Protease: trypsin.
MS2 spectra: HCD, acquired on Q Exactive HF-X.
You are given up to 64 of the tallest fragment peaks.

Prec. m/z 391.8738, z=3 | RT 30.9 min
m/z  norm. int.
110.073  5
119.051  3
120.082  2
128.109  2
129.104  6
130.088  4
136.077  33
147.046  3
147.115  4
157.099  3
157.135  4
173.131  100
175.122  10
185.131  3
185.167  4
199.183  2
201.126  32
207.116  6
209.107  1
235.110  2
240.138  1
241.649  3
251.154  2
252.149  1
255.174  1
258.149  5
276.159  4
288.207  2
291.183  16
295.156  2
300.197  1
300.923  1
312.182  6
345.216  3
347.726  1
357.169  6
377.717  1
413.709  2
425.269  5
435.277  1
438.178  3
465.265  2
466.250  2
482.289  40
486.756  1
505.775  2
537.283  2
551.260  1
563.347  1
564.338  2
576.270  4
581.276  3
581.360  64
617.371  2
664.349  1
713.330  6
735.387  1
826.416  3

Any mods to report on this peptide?
No modification to report.

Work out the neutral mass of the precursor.
Subtract 1.00728 from the m/z and multiply the result by 3: 1172.600 Da.

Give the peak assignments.
  147.115 y1
  276.159 y2
  576.270 y5
  713.330 y6
  357.169 y6^2
  826.416 y7
  413.709 y7^2
  505.775 y9^2
  235.110 b2
  129.104 y1-H2O
  130.088 y1-NH3
  258.149 y2-H2O
  207.116 a2
  110.073 immonium H
  136.077 immonium Y

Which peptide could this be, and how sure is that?
YAIIHANDEK
Probability correct: 0.99
Likely also present: SIVGLHR/2 at m/z 391.24, with y1 175.122, b2 201.126, b3 300.197, y2 312.182, y3 425.269, y4 482.289, y5 581.360